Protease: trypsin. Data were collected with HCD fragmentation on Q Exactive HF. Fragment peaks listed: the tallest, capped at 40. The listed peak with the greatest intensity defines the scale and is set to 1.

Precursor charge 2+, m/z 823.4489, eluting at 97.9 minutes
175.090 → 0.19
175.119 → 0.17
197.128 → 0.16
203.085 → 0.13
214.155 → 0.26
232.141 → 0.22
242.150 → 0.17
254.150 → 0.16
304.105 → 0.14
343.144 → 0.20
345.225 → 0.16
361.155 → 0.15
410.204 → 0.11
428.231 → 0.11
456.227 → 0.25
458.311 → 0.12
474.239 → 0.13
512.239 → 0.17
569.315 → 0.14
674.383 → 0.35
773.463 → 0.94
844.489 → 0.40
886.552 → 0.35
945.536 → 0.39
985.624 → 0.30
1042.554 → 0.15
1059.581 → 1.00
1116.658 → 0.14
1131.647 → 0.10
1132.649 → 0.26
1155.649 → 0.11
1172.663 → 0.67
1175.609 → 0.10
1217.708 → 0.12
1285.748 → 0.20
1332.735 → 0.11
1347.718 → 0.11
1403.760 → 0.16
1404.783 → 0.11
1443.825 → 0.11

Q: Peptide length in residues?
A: Residue count: 16.

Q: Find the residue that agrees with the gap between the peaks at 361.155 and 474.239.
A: Delta = 113.084; match: leucine or isoleucine (L/I) (residue mass 113.084).

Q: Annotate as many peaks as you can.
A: y(1) +R at 175.119, y(2) +G at 232.141, y(3) +I at 345.225, y(4) +I at 458.311, y(6) +SE at 674.383, y(8) +AV at 844.489, y(9) +T at 945.536, y(10) +N at 1059.581, y(11) +L at 1172.663, y(12) +L at 1285.748, y(14) +GT at 1443.825, b(2) +AM at 203.085, b(4) +GT at 361.155, b(5) +L at 474.239, y(10)-NH3 at 1042.554, b(4)-H2O at 343.144, b(5)-H2O at 456.227, b(6)-H2O at 569.315, a(2) at 175.090

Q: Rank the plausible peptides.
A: AMGTLLNTAVSEIIGR, confident, 99%

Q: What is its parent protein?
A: Centromere/kinetochore protein zw10 homolog (ZW10, A0AAF6DLP6), residues 658 to 673.

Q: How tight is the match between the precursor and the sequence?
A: m/z (calc) = 823.4507; error = -2.2 ppm.

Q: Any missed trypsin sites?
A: The peptide contains none.

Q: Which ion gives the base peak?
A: At m/z 1059.581: y(10), corresponding to the last 10 residues (NTAVSEIIGR), charge 1+.